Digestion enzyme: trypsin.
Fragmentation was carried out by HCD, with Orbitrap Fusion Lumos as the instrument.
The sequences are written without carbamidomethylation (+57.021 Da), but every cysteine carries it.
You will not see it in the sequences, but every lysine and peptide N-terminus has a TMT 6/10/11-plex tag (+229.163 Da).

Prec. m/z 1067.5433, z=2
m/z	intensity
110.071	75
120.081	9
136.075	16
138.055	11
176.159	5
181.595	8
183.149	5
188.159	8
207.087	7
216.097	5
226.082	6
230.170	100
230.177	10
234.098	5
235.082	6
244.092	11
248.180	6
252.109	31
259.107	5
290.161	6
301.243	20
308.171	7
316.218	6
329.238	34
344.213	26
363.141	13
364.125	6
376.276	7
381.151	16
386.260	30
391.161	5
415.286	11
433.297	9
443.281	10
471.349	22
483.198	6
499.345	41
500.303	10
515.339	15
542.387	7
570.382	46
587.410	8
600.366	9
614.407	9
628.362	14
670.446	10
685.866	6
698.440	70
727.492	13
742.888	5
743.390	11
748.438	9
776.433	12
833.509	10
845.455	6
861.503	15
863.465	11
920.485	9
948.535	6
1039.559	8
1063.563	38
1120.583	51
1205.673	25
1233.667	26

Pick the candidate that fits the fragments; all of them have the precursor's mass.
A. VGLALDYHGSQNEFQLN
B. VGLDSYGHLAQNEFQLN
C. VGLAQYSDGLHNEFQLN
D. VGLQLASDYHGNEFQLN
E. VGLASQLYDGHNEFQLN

Selected: C, VGLAQYSDGLHNEFQLN. How many b and y ions match? 6 for A, 5 for B, 12 for C, 5 for D and 7 for E.

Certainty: high
Fragment assignments: imm H (110.071) | imm F (120.081) | imm Y (136.075) | int(NE-CO) (216.097) | int(NE-H2O) (226.082) | tag ion (230.170) | int(NE) (244.092) | int(HN) (252.109) | a1 (301.243) | int(GLH) (308.171) | b1 (329.238) | int(HNE-H2O) (363.141) | int(HNE) (381.151) | b2 (386.260) | int(NEF) (391.161) | a3 (471.349) | b3 (499.345) | a4 (542.387) | b4 (570.382) | a5 (670.446) | b11 2+ (685.866) | b5 (698.440) | b12 2+ (742.888) | a6 (833.509) | b6 (861.503) | b7 (948.535) | b8 (1063.563) | b9 (1120.583) | a10 (1205.673) | b10 (1233.667)